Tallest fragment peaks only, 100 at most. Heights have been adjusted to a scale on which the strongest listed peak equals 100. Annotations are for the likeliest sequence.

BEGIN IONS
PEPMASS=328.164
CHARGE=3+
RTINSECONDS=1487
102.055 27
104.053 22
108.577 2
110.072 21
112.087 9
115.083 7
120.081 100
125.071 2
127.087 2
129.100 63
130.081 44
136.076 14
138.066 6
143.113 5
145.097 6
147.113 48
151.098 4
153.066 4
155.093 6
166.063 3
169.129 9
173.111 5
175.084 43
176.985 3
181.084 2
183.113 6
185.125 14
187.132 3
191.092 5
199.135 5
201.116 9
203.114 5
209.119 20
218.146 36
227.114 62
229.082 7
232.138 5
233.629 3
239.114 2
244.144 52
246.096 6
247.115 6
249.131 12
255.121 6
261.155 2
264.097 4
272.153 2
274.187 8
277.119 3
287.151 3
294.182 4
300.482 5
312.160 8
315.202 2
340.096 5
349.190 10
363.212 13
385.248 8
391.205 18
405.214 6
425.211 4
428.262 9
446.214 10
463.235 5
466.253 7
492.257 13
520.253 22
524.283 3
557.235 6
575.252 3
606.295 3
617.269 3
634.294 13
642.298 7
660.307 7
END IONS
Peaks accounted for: [(147.113, "y1"), (218.146, "y2"), (349.190, "y3"), (463.235, "y4"), (244.144, "b2"), (391.205, "b3"), (520.253, "b4"), (634.294, "b5"), (446.214, "y4-NH3"), (575.252, "y5-NH3"), (227.114, "b2-NH3"), (617.269, "b5-NH3"), (363.212, "a3"), (492.257, "a4"), (606.295, "a5"), (277.119, "int(FE)"), (102.055, "immonium E"), (104.053, "immonium M"), (112.087, "immonium R-NH3"), (120.081, "immonium F")]
Peptide matches:
1. SRFENMAK (confidence 99%)
Modified residues: none
Molecular formula: C41H67N13O13S
Calculated monoisotopic mass: 981.4702 Da
Bond coverage: 6 of 7

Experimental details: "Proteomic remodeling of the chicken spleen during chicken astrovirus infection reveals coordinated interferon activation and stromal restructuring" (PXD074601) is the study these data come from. The material is from Gallus gallus. Conditions of this sample: strain: specific-pathogen-free White Leghorn; material: spleen; time: 4 days post-infection. The sample was digested using trypsin. What were the spectra measured on? Q Exactive.